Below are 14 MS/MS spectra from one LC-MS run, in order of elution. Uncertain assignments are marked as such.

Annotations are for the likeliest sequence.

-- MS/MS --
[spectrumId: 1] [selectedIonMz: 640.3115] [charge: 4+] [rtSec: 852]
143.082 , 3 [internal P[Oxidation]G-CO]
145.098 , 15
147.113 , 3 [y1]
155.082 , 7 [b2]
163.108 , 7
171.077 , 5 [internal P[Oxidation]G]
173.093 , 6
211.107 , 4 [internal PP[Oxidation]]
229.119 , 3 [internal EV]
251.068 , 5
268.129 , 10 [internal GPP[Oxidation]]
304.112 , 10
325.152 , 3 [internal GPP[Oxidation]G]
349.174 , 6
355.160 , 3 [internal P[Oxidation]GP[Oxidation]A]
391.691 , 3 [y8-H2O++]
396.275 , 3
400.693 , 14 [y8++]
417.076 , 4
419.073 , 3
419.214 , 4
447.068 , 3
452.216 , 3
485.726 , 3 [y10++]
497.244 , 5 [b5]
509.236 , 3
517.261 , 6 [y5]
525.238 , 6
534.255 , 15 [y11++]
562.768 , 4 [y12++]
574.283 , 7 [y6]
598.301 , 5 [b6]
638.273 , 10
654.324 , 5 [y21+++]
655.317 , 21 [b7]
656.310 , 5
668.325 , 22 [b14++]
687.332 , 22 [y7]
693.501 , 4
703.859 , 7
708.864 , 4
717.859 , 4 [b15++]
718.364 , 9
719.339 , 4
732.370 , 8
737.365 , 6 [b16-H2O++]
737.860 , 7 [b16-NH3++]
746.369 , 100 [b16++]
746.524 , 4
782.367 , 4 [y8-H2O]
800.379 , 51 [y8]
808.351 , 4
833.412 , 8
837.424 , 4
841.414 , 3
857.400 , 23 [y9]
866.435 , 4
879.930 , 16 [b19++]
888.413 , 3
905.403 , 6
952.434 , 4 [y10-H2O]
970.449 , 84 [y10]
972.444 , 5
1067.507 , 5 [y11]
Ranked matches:
- GPRGETGPAGRP[Oxidation]GEVGPP[Oxidation]GP[Oxidation]P[Oxidation]GP[Oxidation]AGEK: 70%
- none of these: 30%
Measured neutral mass: 2557.217 Da

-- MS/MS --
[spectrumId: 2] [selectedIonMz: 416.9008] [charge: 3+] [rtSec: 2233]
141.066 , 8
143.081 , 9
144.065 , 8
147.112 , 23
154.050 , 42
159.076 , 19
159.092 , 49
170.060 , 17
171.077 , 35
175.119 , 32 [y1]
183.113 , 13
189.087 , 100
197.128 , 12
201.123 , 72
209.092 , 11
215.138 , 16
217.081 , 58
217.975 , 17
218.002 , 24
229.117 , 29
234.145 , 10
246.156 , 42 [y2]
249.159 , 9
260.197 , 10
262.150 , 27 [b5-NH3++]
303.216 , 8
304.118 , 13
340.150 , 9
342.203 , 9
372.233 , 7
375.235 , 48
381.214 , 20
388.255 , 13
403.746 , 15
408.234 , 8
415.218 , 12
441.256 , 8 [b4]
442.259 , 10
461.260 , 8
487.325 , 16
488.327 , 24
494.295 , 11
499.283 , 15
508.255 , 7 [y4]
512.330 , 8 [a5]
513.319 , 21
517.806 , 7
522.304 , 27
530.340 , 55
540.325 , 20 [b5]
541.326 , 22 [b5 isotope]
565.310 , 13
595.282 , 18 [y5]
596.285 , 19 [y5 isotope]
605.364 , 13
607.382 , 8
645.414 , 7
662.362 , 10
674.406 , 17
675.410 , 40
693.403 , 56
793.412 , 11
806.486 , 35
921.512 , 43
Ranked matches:
- QRGVVISFDAR selected as M+1: 75%
- none of these: 25%
Measured neutral mass: 1247.681 Da (M+1 peak)

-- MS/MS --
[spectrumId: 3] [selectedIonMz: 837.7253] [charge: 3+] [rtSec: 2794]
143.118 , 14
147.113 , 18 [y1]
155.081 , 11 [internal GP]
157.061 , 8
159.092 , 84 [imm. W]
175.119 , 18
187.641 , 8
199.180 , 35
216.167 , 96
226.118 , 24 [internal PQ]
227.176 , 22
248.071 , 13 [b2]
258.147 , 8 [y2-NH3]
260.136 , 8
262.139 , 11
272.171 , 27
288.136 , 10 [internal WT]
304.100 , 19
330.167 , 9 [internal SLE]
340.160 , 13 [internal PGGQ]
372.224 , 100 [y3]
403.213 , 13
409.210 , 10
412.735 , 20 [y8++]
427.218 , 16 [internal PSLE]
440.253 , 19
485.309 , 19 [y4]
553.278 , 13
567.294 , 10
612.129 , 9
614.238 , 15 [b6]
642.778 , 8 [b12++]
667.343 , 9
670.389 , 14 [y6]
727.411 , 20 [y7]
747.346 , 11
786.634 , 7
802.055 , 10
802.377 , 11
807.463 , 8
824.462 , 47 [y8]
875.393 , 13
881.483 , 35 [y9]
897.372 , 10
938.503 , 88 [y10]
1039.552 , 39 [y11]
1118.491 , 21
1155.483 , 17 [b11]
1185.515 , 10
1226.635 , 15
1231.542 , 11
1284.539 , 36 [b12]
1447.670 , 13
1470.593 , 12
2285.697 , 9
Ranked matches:
- C[Carbamidomethyl]SATGHPM[Oxidation]PSLEWTGGPGGQLPQK selected as M+2: 55%
- C[Carbamidomethyl]SATGHP[Oxidation]MPSLEWTGGPGGQLPQK selected as M+2: 20%
- C[Carbamidomethyl]SATGHPMP[Oxidation]SLEWTGGPGGQLPQK selected as M+2: 20%
From protein: Basement membrane-specific heparan sulfate proteoglycan core protein (HSPG2, A0AAA9TDR0); Taxon: Bos taurus; Measured neutral mass: 2510.154 Da (M+2 peak)

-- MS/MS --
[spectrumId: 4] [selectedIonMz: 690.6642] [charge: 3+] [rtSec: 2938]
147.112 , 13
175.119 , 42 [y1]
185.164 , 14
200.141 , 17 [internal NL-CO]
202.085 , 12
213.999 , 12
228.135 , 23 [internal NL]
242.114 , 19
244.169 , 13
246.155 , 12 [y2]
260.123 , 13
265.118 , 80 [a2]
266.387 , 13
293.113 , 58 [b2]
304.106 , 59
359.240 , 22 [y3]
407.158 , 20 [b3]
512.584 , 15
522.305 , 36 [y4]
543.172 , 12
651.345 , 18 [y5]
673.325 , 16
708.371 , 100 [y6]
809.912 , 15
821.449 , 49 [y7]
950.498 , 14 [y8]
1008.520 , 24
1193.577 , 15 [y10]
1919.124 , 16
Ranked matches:
- YENLNDKDQELGEYLAR: 99%
Chemical formula: C89H136N24O33; From protein: Secretogranin-2 (SCG2, P20616); Taxon: Bos taurus; Measured neutral mass: 2068.971 Da; Stretches of unproven order: Y1-E2, L4-K7, D8-Q9

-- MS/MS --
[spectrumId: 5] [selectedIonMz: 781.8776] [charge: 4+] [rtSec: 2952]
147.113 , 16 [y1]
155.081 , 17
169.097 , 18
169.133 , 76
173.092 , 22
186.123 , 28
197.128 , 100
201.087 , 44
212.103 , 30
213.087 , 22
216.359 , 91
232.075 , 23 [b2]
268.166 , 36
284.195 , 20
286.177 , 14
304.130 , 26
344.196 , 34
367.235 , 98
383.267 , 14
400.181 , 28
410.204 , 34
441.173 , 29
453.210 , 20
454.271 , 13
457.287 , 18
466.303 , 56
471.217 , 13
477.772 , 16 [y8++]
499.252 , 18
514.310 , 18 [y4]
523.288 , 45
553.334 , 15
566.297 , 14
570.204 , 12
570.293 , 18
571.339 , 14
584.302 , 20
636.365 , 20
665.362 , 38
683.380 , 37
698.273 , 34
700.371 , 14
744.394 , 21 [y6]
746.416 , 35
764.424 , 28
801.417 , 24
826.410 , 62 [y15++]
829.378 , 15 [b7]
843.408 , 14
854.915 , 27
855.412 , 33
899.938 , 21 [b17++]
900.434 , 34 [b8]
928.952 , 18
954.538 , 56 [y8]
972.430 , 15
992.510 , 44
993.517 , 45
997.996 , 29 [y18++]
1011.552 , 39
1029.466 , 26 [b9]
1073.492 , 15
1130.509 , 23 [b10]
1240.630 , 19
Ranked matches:
- AC[Carbamidomethyl]K[Carbamidomethyl]PDLSAETPVFPGNGDEQPLTENPRK: 30%
- none of these: 70%
Measured neutral mass: 3123.481 Da

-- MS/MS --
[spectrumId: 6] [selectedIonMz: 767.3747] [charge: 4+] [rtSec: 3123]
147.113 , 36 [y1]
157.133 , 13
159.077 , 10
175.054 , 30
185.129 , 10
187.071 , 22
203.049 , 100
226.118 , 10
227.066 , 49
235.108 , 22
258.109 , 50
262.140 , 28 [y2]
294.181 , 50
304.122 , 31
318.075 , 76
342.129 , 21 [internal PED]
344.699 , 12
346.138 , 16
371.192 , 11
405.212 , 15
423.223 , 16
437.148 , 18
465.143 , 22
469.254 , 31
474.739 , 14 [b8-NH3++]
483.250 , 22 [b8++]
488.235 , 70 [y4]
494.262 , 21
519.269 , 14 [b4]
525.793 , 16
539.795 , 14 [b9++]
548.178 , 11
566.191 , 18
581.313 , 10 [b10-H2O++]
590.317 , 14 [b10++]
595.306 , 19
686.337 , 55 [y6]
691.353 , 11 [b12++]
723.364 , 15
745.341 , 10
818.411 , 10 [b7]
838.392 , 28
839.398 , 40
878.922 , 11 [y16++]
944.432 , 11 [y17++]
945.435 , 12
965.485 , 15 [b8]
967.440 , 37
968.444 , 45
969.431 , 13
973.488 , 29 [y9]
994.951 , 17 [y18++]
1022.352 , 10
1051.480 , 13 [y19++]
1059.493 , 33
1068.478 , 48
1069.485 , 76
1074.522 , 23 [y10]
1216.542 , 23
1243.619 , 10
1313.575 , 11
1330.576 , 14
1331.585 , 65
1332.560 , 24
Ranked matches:
- RYAQGK[Carbamidomethyl]GFITMALNSC[Carbamidomethyl]HTSSLPTPEDK: 70%
- none of these: 30%
Measured neutral mass: 3065.470 Da

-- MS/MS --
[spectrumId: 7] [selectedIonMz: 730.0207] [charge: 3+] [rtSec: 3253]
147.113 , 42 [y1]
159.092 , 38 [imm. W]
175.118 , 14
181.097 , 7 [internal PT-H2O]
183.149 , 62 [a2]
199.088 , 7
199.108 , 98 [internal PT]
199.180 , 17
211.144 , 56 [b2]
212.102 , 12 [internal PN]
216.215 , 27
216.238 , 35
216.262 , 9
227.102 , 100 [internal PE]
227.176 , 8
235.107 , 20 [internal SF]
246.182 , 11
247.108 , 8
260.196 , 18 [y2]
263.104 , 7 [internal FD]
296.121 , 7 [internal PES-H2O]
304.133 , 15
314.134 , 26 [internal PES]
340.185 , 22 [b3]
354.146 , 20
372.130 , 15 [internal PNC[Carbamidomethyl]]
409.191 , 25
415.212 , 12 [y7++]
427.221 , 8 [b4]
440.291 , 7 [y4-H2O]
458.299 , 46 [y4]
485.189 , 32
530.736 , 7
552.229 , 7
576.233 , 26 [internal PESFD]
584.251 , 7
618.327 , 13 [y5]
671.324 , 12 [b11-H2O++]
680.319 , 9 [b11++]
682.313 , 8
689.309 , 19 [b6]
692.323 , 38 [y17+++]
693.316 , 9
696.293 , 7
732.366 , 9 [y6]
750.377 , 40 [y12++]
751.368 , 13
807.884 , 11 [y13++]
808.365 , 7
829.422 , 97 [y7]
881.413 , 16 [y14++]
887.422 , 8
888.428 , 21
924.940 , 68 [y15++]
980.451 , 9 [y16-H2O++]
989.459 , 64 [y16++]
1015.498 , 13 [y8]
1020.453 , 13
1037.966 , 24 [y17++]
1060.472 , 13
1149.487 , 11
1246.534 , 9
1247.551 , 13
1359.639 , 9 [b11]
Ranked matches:
- LPESFDAREQWPNC[Carbamidomethyl]PTIK: 99%
Chemical formula: C97H146N26O30S; From protein: Cathepsin B (CTSB, P07688); Taxon: Bos taurus; Measured neutral mass: 2187.040 Da; Stretches of unproven order: A7-Q10, P15-T16

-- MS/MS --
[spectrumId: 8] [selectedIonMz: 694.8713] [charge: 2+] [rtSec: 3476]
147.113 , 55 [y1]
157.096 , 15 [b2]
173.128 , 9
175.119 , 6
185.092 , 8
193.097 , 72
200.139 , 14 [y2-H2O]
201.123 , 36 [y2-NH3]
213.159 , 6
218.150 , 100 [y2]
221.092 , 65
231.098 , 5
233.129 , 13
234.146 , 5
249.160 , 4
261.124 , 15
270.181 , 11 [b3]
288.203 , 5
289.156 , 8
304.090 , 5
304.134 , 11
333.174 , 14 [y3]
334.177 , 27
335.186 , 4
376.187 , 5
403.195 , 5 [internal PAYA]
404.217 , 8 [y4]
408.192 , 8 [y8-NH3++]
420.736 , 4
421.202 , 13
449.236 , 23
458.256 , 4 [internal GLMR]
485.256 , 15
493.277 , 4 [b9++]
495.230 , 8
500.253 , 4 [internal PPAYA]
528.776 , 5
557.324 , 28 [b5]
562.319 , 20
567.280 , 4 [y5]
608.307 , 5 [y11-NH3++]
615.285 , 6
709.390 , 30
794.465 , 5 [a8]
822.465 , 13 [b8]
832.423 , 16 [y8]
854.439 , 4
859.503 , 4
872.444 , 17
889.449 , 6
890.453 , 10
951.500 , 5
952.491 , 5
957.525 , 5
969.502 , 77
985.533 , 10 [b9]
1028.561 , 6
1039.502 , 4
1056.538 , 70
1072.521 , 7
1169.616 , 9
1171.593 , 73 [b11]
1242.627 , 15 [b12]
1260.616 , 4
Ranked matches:
- VGLMRPPAYADAK: 99%
Chemical formula: C62H101N17O17S; From protein: Annexin A6 (ANXA6, P79134); Taxon: Bos taurus; Measured neutral mass: 1387.728 Da; Stretches of unproven order: V1-G2, M4-R5, P6-A8

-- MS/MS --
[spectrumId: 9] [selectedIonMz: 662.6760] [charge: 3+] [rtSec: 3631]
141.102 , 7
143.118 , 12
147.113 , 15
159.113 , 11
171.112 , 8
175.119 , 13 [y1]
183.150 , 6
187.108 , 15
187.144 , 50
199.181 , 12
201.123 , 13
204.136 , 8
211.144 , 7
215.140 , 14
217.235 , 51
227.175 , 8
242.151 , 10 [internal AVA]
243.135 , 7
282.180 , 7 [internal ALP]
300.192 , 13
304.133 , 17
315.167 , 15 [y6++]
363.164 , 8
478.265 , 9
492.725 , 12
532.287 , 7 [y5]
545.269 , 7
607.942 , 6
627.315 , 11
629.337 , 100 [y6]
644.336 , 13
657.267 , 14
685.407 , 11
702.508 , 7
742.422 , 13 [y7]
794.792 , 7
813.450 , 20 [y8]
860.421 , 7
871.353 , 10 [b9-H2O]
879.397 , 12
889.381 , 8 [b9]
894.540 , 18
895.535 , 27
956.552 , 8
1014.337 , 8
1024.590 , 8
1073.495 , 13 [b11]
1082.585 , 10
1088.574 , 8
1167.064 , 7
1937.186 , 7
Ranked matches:
- MPSESAAQSLAVALPASQAR selected as M+1: 90%
Chemical formula: C83H141N25O29S; Measured neutral mass: 1985.006 Da (M+1 peak); Stretches of unproven order: M1-S9, L10-A11, A16-A19

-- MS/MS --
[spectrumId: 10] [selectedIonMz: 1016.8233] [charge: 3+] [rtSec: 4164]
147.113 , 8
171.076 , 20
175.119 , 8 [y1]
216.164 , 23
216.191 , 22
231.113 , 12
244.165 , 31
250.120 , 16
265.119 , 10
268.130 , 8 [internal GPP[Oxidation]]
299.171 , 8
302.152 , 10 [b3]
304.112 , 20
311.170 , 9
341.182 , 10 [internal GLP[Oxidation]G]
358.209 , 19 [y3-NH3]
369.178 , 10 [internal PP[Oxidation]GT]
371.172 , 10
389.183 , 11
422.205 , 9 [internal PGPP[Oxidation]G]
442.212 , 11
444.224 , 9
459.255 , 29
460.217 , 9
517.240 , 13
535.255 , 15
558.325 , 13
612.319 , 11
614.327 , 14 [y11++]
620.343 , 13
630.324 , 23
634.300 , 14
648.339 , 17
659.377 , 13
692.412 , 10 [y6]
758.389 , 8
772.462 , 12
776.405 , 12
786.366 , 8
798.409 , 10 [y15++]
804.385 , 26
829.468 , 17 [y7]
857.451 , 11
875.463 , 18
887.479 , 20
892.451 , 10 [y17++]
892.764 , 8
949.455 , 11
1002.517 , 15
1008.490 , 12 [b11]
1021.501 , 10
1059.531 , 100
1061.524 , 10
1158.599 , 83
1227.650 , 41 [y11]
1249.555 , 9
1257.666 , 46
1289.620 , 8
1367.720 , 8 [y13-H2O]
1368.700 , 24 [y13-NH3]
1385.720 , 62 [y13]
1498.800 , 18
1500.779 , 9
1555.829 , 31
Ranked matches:
- GFPGPP[Oxidation]GPDGLP[Oxidation]GSMGPP[Oxidation]GTPSVDHGFLVTR: 25%
- GFP[Oxidation]GPPGPDGLP[Oxidation]GSMGPP[Oxidation]GTPSVDHGFLVTR: 5%
- none of these: 70%
Measured neutral mass: 3047.448 Da

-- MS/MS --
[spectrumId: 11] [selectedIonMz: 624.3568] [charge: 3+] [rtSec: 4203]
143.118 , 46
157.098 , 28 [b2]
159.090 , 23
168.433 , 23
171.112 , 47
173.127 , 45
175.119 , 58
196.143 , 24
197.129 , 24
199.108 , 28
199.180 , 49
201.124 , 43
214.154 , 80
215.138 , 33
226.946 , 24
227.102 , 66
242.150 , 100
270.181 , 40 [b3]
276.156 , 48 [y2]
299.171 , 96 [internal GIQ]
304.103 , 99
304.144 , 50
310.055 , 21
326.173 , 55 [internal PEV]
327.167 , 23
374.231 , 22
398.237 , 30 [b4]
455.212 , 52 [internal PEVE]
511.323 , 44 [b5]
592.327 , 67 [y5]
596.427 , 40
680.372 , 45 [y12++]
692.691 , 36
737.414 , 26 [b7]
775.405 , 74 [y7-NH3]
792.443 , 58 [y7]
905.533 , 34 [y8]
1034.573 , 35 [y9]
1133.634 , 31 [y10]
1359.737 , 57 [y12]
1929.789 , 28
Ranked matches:
- VGIQLPEVELTVSTKKE selected as M+1: 99%
Chemical formula: C83H144N20O28; From protein: AHNAK nucleoprotein (AHNAK, A0A3Q1NE82); Taxon: Bos taurus; Measured neutral mass: 1870.049 Da (M+1 peak); Stretches of unproven order: V1-G2, P6-E7, T11-V12, S13-K15, K16-E17

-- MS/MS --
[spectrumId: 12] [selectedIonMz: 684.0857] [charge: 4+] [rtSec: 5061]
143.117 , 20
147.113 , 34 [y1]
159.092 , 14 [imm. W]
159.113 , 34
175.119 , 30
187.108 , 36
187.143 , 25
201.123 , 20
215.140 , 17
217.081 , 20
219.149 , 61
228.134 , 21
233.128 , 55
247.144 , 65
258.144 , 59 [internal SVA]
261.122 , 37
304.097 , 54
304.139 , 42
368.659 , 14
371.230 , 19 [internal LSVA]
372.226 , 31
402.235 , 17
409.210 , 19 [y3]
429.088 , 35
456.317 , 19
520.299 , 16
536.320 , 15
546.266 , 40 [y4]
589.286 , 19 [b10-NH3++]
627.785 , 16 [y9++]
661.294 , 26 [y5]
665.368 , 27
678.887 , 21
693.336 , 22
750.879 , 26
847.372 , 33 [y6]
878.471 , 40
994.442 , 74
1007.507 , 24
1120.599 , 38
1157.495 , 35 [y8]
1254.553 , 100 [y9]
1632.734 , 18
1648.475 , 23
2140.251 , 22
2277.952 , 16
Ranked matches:
- RKYSNEDTLSVALPYFWDHFDK selected as M+2: 90%
Chemical formula: C127H179N31O37; Measured neutral mass: 2732.314 Da (M+2 peak); Stretches of unproven order: R1-L13, Y15-F16, F20-D21

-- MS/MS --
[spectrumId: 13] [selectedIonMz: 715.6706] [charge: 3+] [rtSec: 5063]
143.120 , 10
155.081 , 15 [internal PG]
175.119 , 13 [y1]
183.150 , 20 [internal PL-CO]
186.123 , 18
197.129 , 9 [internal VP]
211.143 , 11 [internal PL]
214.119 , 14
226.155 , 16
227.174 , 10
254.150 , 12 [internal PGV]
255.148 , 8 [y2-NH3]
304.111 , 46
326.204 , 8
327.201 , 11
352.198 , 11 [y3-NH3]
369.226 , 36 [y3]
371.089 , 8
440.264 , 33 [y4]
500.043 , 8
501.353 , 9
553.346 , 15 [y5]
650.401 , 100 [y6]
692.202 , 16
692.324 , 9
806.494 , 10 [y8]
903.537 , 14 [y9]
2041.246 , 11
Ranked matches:
- YFSYDC[Carbamidomethyl]AADFPGVPLAPPR selected as M+2: 90%
Chemical formula: C100H139N23O28S; Measured neutral mass: 2143.990 Da (M+2 peak); Stretches of unproven order: Y1-F10, G12-V13

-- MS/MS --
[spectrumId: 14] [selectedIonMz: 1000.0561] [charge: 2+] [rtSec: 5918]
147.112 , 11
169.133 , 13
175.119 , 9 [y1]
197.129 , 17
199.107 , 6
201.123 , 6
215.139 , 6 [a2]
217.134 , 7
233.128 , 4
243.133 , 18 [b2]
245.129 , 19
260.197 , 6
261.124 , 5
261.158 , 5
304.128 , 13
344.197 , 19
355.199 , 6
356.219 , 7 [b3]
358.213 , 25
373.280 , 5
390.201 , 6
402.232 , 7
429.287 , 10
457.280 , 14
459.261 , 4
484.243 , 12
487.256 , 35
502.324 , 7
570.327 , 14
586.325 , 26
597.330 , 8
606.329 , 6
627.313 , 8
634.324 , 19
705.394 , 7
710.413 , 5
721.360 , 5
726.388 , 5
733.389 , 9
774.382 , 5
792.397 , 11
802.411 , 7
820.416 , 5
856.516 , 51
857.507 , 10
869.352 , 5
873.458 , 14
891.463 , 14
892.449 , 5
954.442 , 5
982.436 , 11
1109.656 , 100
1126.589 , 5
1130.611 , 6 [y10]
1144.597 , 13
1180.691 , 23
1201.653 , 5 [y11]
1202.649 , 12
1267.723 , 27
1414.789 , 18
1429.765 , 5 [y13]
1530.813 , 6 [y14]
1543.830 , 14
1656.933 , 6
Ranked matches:
- LEILTN[Deamidated]LANEANISTLLR: 75%
- none of these: 25%
Measured neutral mass: 1998.098 Da

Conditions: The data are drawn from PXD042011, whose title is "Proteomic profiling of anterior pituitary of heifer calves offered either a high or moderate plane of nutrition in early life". The material is from Bos taurus. Conditions of this sample: material: anterior pituitary; time: 21 weeks of age. Digestion of the proteins employed trypsin. Acquisition details: instrument Q Exactive HF, fragmentation HCD.